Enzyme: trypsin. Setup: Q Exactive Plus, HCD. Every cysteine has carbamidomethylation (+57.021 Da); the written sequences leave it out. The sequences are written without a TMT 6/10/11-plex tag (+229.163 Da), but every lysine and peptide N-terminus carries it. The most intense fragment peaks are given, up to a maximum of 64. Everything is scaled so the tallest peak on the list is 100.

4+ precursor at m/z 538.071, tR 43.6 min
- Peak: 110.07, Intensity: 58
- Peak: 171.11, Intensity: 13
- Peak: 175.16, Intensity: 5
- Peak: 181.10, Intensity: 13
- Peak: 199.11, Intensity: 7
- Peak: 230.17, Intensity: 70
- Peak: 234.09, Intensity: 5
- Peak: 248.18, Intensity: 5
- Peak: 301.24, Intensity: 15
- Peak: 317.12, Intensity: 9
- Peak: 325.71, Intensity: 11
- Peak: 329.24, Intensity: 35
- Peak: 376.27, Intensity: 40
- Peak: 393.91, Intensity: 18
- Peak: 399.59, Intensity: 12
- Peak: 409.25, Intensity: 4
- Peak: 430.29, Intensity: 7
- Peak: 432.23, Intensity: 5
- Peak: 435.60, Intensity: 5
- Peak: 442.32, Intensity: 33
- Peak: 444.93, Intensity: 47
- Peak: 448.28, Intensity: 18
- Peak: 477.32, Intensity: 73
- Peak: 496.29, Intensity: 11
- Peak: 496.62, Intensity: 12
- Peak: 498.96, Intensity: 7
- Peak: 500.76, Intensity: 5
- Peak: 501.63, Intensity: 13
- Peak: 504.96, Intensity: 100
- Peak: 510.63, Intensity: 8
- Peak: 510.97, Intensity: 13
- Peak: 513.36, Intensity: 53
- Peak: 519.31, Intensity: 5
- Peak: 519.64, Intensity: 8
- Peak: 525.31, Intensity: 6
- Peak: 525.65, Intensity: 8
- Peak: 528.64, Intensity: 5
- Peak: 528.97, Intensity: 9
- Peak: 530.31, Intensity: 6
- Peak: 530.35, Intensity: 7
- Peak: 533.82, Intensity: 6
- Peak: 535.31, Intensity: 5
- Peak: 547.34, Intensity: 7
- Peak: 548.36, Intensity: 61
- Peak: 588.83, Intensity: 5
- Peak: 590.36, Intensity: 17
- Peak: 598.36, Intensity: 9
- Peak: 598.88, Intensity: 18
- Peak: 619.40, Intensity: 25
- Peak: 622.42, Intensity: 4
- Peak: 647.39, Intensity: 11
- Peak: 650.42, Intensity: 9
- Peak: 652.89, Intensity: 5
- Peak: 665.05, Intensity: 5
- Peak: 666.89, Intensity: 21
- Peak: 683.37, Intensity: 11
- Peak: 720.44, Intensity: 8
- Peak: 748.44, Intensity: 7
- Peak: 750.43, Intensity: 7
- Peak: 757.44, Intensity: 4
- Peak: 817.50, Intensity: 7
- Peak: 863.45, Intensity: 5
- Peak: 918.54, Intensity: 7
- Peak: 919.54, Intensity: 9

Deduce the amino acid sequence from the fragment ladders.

The neutral mass calculated from the precursor m/z 538.071 and charge 4+ is 2148.255 Da.

y ions, from the C-terminus, starting at water plus a proton (19.018):
y1 376.27: +357.25 = K(+229.16)
y2 477.32: +101.05 = T
y3 548.36: +71.04 = A
y4 619.40: +71.04 = A
y5 720.44: +101.04 = T
y6 817.50: +97.06 = P
Last y -> MH+ (whole peptide): 1331.76 = an unassigned stretch

Reading the b ions from the N-terminus, with a proton (1.007) as the start:
b1 329.24: +328.23 = V with the terminal +229.16
b2 442.32: +113.08 = L/I
b3 513.36: +71.04 = A
b4 650.42: +137.06 = H

Between the cleavages of b 650.42 and y 817.50, by the precursor mass: 682.35 = an unassigned stretch

From these steps alone: VLAH<682.35>PTAATK. Leu and Ile weigh the same, so both are written L.

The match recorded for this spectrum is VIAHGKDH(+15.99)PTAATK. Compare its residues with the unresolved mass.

Gap 682.35 -> GK(+229.16)DH(+15.99) (682.360)
Total: 2148.262 Da calculated, 2148.255 Da from the precursor.

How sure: high
Assignments: 110.07 H immonium, 171.11 int(PT-CO), 181.10 int(PT-H2O), 199.11 int(PT), 230.17 cleaved tag, 301.24 a1, 325.71 b4^2+, 329.24 b1, 376.27 y1, 393.91 b7^3+, 409.25 y6^2+, 442.32 b2, 444.93 b8^3+, 477.32 y2, 510.97 b10^3+, 513.36 b3, 530.31 int(GKD), 530.35 y3-H2O, 533.82 precursor-NH3^4+, 548.36 y3, 590.36 b7^2+, 619.40 y4, 622.42 a4, 650.42 b4, 666.89 b8^2+, 683.37 int(GKDH(+15.99)), 720.44 y5, 750.43 y10^2+, 817.50 y6